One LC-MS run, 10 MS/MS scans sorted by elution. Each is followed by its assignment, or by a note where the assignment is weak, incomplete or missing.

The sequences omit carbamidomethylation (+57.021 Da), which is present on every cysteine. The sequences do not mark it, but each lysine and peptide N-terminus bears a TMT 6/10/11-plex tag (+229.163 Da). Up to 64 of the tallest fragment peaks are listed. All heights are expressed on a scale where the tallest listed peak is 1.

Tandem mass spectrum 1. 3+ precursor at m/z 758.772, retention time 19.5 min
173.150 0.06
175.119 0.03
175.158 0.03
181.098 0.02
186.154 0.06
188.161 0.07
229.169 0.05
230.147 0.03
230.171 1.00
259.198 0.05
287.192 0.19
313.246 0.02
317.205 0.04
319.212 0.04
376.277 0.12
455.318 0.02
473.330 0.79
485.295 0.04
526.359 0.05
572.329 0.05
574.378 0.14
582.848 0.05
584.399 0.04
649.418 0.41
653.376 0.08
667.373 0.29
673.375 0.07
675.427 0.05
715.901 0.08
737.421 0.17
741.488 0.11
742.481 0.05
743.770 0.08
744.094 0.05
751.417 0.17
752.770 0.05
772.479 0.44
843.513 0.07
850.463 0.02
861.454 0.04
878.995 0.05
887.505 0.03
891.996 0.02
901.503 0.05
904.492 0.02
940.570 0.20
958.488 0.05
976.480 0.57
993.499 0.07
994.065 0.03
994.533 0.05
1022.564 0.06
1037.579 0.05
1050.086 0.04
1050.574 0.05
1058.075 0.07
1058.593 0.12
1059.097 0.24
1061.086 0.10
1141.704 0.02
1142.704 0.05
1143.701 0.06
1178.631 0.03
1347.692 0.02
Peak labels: 376.277 [y1], 473.330 [y2], 574.378 [y3], 675.427 [y4], 772.479 [y5], 843.513 [y6], 940.570 [y7], 649.418 [y8(2+)], 994.065 [y15(2+)], 287.192 [b1], 485.295 [b3], 572.329 [b4], 673.375 [b5], 861.454 [b7], 976.480 [b8], 667.373 [b9(2+)], 715.901 [b10(2+)], 751.417 [b11(2+)], 850.463 [b13(2+)], 455.318 [y2-H2O], 891.996 [b14-H2O(2+)], 259.198 [a1], 752.770 [precursor-NH3(3+)], 526.359 [int KPA], 230.171 [cleaved tag]
Call: GPTSTTSDKPAPTTPK via the M+1 peak - high, 99%
Mods: only the fixed ones | Cleavages seen: 13 of 15 | Source protein: Proteoglycan 4 (PRG4, Q92954) | Neutral mass: 2273.294 Da (M+1 peak)

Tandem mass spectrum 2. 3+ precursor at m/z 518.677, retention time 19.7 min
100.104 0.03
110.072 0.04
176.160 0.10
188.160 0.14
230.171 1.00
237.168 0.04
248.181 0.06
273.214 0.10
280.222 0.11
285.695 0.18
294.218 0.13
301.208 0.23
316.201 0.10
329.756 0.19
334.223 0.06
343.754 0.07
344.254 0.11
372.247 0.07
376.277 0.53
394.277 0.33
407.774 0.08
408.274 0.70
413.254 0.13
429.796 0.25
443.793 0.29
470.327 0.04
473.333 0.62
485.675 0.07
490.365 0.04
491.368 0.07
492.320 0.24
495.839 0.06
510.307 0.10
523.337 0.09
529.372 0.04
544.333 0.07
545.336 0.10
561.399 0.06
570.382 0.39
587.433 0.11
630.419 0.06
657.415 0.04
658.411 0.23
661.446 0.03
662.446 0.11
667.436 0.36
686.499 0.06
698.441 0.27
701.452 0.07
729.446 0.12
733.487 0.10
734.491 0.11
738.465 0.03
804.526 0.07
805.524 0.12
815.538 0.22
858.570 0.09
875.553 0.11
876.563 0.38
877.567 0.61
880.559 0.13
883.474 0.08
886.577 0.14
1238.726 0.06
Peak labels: 376.277 [y1], 473.333 [y2], 237.168 [y2(2+)], 570.382 [y3], 285.695 [y3(2+)], 667.436 [y4], 334.223 [y4(2+)], 587.433 [b1], 294.218 [b1(2+)], 686.499 [b2], 343.754 [b2(2+)], 815.538 [b3], 408.274 [b3(2+)], 886.577 [b4], 443.793 [b4(2+)], 492.320 [b5(2+)], 230.171 [cleaved tag], 344.254 [b2(2+)+i]
Call: KVEAPPPK via the M+1 peak - high, 99%
Mods: only the fixed ones | Cleavages seen: 7 of 7 | Source protein: Titin (TTN, Q8WZ42) | Neutral mass: 1553.009 Da (M+1 peak)

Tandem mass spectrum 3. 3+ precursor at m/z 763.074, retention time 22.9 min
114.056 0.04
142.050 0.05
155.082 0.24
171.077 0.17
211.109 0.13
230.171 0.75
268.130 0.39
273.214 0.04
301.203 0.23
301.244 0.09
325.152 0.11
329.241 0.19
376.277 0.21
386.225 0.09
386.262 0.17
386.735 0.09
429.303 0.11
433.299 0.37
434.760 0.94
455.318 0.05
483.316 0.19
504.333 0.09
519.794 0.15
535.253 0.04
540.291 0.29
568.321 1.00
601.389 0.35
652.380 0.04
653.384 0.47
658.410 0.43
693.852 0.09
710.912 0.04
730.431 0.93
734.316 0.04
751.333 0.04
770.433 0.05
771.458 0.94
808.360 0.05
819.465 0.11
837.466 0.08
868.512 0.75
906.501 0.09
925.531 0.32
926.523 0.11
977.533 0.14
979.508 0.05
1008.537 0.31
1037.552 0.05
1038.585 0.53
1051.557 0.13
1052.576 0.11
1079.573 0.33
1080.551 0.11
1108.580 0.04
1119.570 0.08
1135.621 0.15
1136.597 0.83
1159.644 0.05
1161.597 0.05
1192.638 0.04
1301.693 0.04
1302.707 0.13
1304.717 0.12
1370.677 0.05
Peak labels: 376.277 [y1], 433.299 [y2], 504.333 [y3], 601.389 [y4], 301.203 [y4(2+)], 658.410 [y5], 771.458 [y6], 868.512 [y7], 434.760 [y7(2+)], 925.531 [y8], 1038.585 [y9], 519.794 [y9(2+)], 329.241 [b1], 386.262 [b2], 483.316 [b3], 653.384 [b5], 837.466 [b7], 1008.537 [b9], 1079.573 [b10], 1136.597 [b11], 819.465 [b7-H2O], 1119.570 [b11-NH3], 301.244 [a1], 455.318 [a3], 155.082 [int GP], 171.077 [int P[Oxidation]G], 211.109 [int PP[Oxidation]], 268.130 [int GPP[Oxidation]], 325.152 [int GPP[Oxidation]G], 535.253 [int P[Oxidation]GPP[Oxidation]GP], 230.171 [cleaved tag]
Call: VGPP[Oxidation]GPSGNAGP[Oxidation]P[Oxidation]GPP[Oxidation]GPAGK - medium, 75%
Neutral mass: 2286.200 Da

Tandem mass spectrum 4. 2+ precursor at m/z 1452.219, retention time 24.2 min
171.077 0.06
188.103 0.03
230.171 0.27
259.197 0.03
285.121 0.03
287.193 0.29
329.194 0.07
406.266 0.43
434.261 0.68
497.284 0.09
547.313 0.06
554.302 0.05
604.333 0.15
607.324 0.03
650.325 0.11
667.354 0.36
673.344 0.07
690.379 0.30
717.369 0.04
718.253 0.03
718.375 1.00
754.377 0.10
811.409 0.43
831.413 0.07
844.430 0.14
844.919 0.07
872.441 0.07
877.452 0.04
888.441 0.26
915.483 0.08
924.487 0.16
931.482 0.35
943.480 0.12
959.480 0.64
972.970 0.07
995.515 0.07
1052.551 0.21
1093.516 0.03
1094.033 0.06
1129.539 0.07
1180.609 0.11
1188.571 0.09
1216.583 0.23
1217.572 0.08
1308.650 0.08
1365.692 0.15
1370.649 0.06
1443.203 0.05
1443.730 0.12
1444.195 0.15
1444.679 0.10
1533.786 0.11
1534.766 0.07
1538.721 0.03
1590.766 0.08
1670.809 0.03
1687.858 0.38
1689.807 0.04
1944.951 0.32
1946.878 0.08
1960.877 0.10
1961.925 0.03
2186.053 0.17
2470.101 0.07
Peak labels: 329.194 [y3], 497.284 [y5], 554.302 [y6], 667.354 [y7], 754.377 [y8], 811.409 [y9], 924.487 [y10], 995.515 [y11], 1052.551 [y12], 1180.609 [y13], 1308.650 [y14], 1365.692 [y15], 1533.786 [y17], 1687.858 [y19], 844.430 [y19(2+)], 1944.951 [y22], 972.970 [y22(2+)], 2186.053 [y25], 1093.516 [y25(2+)], 287.193 [b1], 434.261 [b2], 547.313 [b3], 604.333 [b4], 718.375 [b5], 831.413 [b6], 888.441 [b7], 959.480 [b8], 1129.539 [b10], 1216.583 [b11], 1370.649 [b13], 1538.721 [b15], 650.325 [y7-NH3], 1670.809 [y19-NH3], 1961.925 [b20-H2O], 259.197 [a1], 406.266 [a2], 690.379 [a5], 931.482 [a8], 1443.203 [precursor-H2O(2+)], 171.077 [int P[Oxidation]G], 285.121 [int P[Oxidation]GN], 230.171 [cleaved tag]
Call: GFP[Oxidation]GNP[Oxidation]GAP[Oxidation]GSPGPAGQQGAIGSP[Oxidation]GPAGPR - medium, 75%
Neutral mass: 2902.423 Da

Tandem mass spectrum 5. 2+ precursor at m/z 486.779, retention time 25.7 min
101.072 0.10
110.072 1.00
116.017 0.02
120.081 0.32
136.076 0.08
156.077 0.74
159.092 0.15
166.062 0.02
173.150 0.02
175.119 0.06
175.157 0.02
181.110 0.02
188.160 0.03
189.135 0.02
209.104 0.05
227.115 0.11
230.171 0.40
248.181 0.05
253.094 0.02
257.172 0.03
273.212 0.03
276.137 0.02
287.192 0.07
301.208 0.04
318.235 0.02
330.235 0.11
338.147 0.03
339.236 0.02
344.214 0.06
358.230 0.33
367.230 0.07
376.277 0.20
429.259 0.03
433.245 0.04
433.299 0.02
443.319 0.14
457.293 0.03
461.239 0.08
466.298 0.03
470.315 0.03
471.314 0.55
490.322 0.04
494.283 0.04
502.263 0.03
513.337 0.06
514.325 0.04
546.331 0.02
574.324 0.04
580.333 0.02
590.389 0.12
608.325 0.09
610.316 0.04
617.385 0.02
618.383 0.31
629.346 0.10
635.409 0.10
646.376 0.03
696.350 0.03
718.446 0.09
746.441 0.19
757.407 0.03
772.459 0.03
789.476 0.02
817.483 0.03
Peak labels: 156.077 [y1], 227.115 [y2], 287.192 [b1], 358.230 [b2], 471.314 [b3], 618.383 [b4], 746.441 [b5], 817.483 [b6], 209.104 [y2-H2O], 338.147 [y3-NH3], 330.235 [a2], 443.319 [a3], 590.389 [a4], 718.446 [a5], 276.137 [int FQ], 101.072 [Q immonium], 110.072 [H immonium], 120.081 [F immonium], 230.171 [cleaved tag]
Call: GALFQAH - fairly high, 95%
Mods: only the fixed ones | Cleavages seen: 6 of 6 | Neutral mass: 971.543 Da

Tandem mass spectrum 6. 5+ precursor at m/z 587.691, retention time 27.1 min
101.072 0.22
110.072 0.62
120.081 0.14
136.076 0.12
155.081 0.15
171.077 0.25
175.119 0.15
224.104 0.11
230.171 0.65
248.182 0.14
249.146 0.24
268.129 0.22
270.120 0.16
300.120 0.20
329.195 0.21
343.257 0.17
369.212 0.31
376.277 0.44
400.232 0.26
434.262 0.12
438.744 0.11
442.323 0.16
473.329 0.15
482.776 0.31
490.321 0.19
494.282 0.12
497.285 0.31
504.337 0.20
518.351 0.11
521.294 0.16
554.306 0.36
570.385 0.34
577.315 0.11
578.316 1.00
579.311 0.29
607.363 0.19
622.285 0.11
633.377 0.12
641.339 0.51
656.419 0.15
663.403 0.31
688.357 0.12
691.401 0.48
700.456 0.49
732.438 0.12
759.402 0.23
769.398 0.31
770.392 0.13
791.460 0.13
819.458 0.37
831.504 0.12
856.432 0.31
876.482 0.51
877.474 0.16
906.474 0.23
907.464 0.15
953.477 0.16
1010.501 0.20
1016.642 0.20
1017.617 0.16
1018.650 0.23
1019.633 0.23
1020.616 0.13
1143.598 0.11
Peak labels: 175.119 [y1], 329.195 [y3], 400.232 [y4], 497.285 [y5], 249.146 [y5(2+)], 554.306 [y6], 641.339 [y7], 769.398 [y9], 856.432 [y10], 953.477 [y11], 1010.501 [y12], 434.262 [b2], 521.294 [b3], 578.316 [b4], 691.401 [b5], 819.458 [b6], 876.482 [b7], 1143.598 [b10], 663.403 [a5], 791.460 [a6], 268.129 [int GPP[Oxidation]], 300.120 [int P[Oxidation]GE], 101.072 [Q immonium], 120.081 [F immonium], 230.171 [cleaved tag]
Call: GFSGLQGPP[Oxidation]GPP[Oxidation]GSP[Oxidation]GEQGPSGASGPAGPR - low, 60%
Neutral mass: 2933.419 Da

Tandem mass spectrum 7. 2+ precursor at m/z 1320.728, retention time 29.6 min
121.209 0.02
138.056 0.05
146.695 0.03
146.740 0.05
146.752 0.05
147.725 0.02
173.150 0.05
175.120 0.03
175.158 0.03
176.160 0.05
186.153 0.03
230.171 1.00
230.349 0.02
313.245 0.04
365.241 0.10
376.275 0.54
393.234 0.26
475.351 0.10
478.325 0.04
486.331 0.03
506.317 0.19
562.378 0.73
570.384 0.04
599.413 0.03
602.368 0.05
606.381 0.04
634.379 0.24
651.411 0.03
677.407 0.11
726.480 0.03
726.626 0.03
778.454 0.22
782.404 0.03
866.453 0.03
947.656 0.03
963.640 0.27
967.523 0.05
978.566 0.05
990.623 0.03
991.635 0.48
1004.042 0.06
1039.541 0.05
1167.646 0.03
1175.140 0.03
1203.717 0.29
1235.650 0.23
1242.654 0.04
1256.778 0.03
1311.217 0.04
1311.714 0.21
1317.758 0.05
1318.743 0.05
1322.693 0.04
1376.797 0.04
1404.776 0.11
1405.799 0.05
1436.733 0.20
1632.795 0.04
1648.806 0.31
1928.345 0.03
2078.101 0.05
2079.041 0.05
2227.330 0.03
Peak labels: 376.275 [y1], 475.351 [y2], 562.378 [y3], 677.407 [y4], 778.454 [y5], 978.566 [y7], 1235.650 [y9], 1322.693 [y10], 1436.733 [y11], 1648.806 [y13], 393.234 [b1], 506.317 [b2], 634.379 [b3], 991.635 [b4], 1203.717 [b6], 1317.758 [b7], 1404.776 [b8], 2078.101 [b14], 1039.541 [b14(2+)], 866.453 [b11-NH3(2+)], 365.241 [a1], 478.325 [a2], 606.381 [a3], 963.640 [a4], 1376.797 [a8], 1311.217 [precursor-H2O(2+)], 1311.714 [precursor-NH3(2+)], 599.413 [int IQK], 230.171 [cleaved tag]
Call: YIQKPDNSPCSITDSVK via the M+1 peak - high, 99%
Mods: only the fixed ones | Cleavages seen: 13 of 16 | Source protein: Target of Nesh-SH3 (ABI3BP, Q7Z7G0) | Neutral mass: 2639.441 Da (M+1 peak)

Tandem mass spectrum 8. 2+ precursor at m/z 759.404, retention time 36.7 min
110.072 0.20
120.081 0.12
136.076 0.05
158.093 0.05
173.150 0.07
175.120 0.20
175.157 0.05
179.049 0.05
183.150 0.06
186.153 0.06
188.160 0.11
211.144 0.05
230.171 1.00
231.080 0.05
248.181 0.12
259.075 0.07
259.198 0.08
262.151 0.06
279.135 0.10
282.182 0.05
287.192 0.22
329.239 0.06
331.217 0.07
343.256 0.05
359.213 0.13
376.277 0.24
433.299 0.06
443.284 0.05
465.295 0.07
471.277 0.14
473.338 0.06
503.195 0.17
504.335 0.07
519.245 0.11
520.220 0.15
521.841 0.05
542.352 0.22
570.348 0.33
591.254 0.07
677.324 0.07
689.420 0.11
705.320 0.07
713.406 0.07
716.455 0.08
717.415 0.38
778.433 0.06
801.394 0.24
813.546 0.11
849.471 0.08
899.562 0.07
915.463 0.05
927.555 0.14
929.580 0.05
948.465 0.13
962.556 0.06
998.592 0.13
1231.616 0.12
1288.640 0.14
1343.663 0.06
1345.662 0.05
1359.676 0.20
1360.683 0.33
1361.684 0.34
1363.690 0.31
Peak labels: none
Call: not identified
Neutral mass: 1516.793 Da

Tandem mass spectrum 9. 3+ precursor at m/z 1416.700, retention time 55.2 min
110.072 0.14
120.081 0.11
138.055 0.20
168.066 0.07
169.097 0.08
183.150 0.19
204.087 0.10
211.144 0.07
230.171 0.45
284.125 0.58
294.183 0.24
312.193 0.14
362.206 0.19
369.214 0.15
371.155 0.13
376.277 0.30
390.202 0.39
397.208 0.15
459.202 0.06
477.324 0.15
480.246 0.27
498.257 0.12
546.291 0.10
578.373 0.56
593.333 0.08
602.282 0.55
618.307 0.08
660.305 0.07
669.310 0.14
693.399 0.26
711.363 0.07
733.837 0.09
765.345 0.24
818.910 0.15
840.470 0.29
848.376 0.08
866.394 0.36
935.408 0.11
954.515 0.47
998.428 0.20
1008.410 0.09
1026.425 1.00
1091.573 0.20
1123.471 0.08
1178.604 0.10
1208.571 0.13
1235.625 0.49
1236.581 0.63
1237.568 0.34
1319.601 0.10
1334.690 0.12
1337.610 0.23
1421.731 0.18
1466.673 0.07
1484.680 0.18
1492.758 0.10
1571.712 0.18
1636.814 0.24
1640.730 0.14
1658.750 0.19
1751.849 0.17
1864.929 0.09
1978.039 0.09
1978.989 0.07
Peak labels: 376.277 [y1], 477.324 [y2], 578.373 [y3], 693.399 [y4], 840.470 [y5], 954.515 [y6], 1091.573 [y7], 546.291 [y7(2+)], 1178.604 [y8], 1235.625 [y9], 1334.690 [y10], 1421.731 [y11], 711.363 [y11(2+)], 1492.758 [y12], 1636.814 [y14], 818.910 [y14(2+)], 1751.849 [y15], 1864.929 [y16], 390.202 [b1], 602.282 [b3], 765.345 [b4], 866.394 [b5], 1026.425 [b6], 1123.471 [b7], 1337.610 [b9], 1484.680 [b10], 1571.712 [b11], 1658.750 [b12], 848.376 [b5-H2O], 1008.410 [b6-H2O], 1319.601 [b9-H2O], 1466.673 [b10-H2O], 1640.730 [b12-H2O], 362.206 [a1], 998.428 [a6], 169.097 [int PA], 183.150 [int PI-CO], 211.144 [int PI], 284.125 [int PAD], 294.183 [int PIT-H2O], 312.193 [int PIT], 371.155 [int SPAD], 397.208 [int PADI], 498.257 [int PADIT], 110.072 [H immonium], 120.081 [F immonium], 230.171 [cleaved tag]
Call: CPDYTCPITFSSPADITILLDGSASVGSHNFDTTK via the M+2 peak - high, 99%
Mods: only the fixed ones | Cleavages seen: 25 of 34 | Source protein: Collagen alpha-1(VI) chain (COL6A1, P12109) | Neutral mass: 4247.078 Da (M+2 peak)

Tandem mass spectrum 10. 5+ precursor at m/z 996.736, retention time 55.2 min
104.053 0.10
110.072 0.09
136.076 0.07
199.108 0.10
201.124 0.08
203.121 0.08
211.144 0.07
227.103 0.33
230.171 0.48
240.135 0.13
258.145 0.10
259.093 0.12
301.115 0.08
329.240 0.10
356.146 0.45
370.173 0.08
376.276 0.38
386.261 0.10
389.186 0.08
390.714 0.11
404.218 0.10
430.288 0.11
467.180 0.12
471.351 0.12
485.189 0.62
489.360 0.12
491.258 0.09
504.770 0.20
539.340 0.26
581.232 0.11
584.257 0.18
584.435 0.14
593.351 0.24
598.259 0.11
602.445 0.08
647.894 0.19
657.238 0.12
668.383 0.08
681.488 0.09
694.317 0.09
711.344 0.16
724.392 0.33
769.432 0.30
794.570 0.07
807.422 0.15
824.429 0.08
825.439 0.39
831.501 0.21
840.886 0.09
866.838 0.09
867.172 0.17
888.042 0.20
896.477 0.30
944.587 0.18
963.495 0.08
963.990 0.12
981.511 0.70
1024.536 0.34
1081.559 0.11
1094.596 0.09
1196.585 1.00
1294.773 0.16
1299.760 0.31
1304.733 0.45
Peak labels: 376.276 [y1], 539.340 [y2], 668.383 [y3], 769.432 [y4], 981.511 [y6], 491.258 [y6(2+)], 1094.596 [y7], 1304.733 [y9], 831.501 [y10(2+)], 888.042 [y11(2+)], 944.587 [y12(2+)], 1299.760 [y19(2+)], 866.838 [y19(3+)], 329.240 [b1], 430.288 [b2], 593.351 [b3], 724.392 [b4], 825.439 [b5], 896.477 [b6], 1024.536 [b7], 1081.559 [b8], 1196.585 [b9], 963.495 [y6-H2O], 807.422 [b5-H2O], 199.108 [int PE-CO], 201.124 [int TV], 211.144 [int PL], 227.103 [int PE], 240.135 [int GTV-H2O], 258.145 [int GTV], 259.093 [int EE], 301.115 [int QGD], 356.146 [int PEE], 370.173 [int PGSQ], 389.186 [int GTVM], 471.351 [int LK], 485.189 [int PEEE], 584.257 [int PEEEV], 584.435 [int LLK], 598.259 [int PGSQNN], 681.488 [int LLKP], 104.053 [M immonium], 136.076 [Y immonium], 230.171 [cleaved tag], 867.172 [y19(3+)+i]
Call: VTYMTAQGDPEEEVIGTVMVPGSQNNLLLKPLLPDTEYK via the M+2 peak - medium, 80%; else VTYMTAQGDPEEEVIGTVMVPGSQNN[Deamidated]LLLKPLLPDTEYK via the M+1 peak - very low, 10%; else VTYMTAQGDPEEEVIGTVMVPGSQN[Deamidated]NLLLKPLLPDTEYK via the M+1 peak - very low, 5%
A deamidated peptide is hard to tell from a heavier isotope of the unmodified one.
Source protein: Collagen alpha-1(XIV) chain (COL14A1, Q05707) | Neutral mass: 4978.644 Da (M+2 peak)

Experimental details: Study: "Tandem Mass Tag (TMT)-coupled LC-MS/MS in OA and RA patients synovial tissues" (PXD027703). Source organism: Homo sapiens. Sample details: run type: fraction series; material: synovial tissue; mixed groups: rheumatoid arthritis pools and osteoarthritis pools; extract: high pH reversed-phase peptide fraction. The protease here was trypsin. The instrument was Q Exactive, and the fragmentation method was HCD.